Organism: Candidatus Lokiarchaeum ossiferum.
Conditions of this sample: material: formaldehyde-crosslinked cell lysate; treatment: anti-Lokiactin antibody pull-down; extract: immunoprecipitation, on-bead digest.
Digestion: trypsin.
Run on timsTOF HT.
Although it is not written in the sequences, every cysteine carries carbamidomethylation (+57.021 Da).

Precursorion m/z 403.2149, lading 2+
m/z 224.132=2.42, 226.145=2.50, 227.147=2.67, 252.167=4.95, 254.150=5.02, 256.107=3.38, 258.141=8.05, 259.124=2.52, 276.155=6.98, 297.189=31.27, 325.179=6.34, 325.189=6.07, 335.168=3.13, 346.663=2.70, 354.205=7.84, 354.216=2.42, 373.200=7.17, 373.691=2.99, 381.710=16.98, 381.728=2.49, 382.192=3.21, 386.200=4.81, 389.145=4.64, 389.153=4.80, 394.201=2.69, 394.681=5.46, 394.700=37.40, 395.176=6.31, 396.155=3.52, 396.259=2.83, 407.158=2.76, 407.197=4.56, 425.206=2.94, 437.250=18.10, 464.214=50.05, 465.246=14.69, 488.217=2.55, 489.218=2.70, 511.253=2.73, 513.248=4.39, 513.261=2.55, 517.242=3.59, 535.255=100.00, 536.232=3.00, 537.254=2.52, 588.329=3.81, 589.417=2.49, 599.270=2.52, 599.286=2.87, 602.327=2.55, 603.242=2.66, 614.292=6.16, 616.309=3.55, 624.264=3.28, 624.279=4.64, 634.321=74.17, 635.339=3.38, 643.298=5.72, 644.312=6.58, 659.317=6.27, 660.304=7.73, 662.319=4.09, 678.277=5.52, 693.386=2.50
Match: (+43.01)-KVAGMEK (fairly high)
Chemical formula: C33H60N10O11S
Intensity explained: 56%
Bond coverage: 6 of 6
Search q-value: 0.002
Neutral mass: 804.415 Da
Ions assigned: b2-NH3 254.150 | y2-H2O 258.141 | y2-NH3 259.124 | y2 276.155 | b3-NH3 325.189 | int(AGME) 389.145 | parent-NH3^2 394.700 | y3 407.197 | y4 464.214 | b5-NH3 513.248 | y5-H2O 517.242 | y5 535.255 | y6-H2O 616.309 | y6 634.321 | b6 659.317